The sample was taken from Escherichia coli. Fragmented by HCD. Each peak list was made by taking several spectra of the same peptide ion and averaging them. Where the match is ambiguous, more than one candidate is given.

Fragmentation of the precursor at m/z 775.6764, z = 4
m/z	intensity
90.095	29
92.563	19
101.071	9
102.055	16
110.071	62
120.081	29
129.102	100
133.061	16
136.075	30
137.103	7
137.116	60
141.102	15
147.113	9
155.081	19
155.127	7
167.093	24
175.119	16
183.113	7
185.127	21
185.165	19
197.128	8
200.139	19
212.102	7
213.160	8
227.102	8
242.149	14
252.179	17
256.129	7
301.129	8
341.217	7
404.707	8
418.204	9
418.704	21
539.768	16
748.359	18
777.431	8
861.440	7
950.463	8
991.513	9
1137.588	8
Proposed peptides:
* VLAKPGTIKPHTKFESEVYILSKDEGGR 0.60
Identified fragments:
y(1): 175.119
y(4): 418.204
y(7): 748.359
y(8): 861.440
y(10): 1137.588
b(2): 213.160
a(2): 185.165
internal PGT: 256.129
immonium E: 102.055
immonium H: 110.071
immonium F: 120.081
immonium Y: 136.075